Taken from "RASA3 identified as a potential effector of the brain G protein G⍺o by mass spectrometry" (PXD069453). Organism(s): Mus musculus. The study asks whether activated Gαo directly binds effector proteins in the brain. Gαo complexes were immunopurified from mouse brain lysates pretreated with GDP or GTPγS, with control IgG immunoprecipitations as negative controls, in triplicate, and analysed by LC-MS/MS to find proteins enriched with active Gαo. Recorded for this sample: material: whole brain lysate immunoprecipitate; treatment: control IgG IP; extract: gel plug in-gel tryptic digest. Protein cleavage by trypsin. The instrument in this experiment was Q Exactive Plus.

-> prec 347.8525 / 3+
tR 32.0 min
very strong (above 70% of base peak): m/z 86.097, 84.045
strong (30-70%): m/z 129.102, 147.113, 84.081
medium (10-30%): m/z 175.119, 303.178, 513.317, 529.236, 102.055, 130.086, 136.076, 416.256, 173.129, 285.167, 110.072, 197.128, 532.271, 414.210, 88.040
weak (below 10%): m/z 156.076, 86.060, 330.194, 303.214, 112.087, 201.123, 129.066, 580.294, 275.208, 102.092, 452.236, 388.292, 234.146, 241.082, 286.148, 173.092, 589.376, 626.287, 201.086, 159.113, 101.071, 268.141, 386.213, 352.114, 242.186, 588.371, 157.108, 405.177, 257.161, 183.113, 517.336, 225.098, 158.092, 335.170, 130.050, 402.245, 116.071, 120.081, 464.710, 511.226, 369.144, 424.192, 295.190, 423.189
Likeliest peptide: RQEDPLQR (99%)
Share of listed intensity explained: 48%
Protein match: SRC kinase signaling inhibitor 1 (Srcin1, Q9QWI6)
Organism: Mus musculus
Neutral mass: 1040.536 Da
Order not fixed by the main ion series: R1-Q2
Annotated peaks: y1 = 175.119, y2 = 303.178, y4 = 513.317, y4++ = 257.161, b2 = 285.167, b3 = 414.210, b4 = 529.236, b5 = 626.287, y1-H2O = 157.108, y1-NH3 = 158.092, y2-NH3 = 286.148, b2-NH3 = 268.141, b4-H2O = 511.226, a3 = 386.213, imm. E-H2O = 84.045, imm. L/I = 86.097, imm. D = 88.040, imm. Q = 101.071, imm. E = 102.055, imm. R-NH3 = 112.087